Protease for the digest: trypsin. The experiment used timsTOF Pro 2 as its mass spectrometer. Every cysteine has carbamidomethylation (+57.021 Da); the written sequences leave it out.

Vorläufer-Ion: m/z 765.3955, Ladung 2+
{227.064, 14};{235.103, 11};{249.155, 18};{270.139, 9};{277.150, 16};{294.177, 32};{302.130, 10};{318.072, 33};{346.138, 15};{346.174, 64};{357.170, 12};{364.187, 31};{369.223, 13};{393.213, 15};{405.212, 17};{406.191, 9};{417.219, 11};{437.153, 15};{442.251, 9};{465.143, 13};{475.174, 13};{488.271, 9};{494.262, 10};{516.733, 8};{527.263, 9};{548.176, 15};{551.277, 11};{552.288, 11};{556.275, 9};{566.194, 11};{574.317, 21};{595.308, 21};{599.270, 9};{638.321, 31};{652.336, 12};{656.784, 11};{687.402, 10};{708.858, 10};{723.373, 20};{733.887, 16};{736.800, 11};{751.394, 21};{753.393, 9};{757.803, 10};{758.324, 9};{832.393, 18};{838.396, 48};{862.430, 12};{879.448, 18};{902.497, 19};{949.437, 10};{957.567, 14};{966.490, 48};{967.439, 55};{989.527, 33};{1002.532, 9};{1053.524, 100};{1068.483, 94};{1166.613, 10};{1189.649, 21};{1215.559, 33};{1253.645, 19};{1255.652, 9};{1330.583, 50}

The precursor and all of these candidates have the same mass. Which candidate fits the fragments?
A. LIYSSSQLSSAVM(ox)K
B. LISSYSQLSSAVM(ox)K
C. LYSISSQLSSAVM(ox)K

Choice C, LYSISSQLSSAVM(ox)K. Matched b and y ions: 9 for A, 7 for B and 13 for C.

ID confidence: 0.99
Peak assignments:
m/z 249.155: a2
m/z 277.150: b2
m/z 346.174: b3-H2O
m/z 364.187: b3
m/z 393.213: y3
m/z 527.263: y10^2
m/z 551.277: y5
m/z 574.317: y6-CH4SO
m/z 638.321: y6
m/z 687.402: y7-CH4SO
m/z 708.858: y13^2
m/z 751.394: y7
m/z 862.430: y8-NH3
m/z 879.448: y8
m/z 902.497: y9-CH4SO
m/z 966.490: y9
m/z 989.527: y10-CH4SO
m/z 1053.524: y10
m/z 1166.613: y11
m/z 1253.645: y12